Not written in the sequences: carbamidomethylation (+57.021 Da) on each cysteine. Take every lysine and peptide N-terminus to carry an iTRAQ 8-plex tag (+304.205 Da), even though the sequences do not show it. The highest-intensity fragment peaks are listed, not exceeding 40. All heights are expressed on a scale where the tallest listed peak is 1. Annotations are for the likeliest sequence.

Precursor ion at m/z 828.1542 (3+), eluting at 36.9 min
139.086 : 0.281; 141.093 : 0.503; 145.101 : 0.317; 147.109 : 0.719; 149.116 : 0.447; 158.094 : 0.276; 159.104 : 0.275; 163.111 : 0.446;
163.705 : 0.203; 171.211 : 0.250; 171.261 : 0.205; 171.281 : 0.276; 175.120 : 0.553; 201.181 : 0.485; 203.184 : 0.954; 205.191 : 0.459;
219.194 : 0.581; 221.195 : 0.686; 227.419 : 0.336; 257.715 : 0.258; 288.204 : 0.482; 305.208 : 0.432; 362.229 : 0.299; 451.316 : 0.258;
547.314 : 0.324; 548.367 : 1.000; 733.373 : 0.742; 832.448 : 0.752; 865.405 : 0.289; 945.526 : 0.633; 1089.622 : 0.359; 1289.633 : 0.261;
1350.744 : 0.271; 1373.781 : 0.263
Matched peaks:
451.316  y1
548.367  y2
362.229  b1
547.314  b3
733.373  b5
832.448  b6
945.526  b7
1373.781  b11
Candidates, best first:
#1 GGQGEVIVSIEEKPK | 99%
Theoretical neutral mass: 2481.4571 Da; Precursor error: -6.6 ppm; Matched intensity: 29%; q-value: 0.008; Protein match: Nuclear autoantigenic sperm protein (NASP, A0A452EKY6); Position in protein: 243-257; Protein's organism: Capra hircus; Precursor neutral mass: 2481.441 Da; Order not shown by the fragments: G2-Q3, G4-E5, V8-E11, E12-K13

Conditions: Origin (species): Capra hircus. Sample details: strain: Anhui white goat; material: ovary; itraq mix: prepubertal and pubertal ovaries. Cleavage enzyme: trypsin. For these measurements the instrument was Q Exactive HF.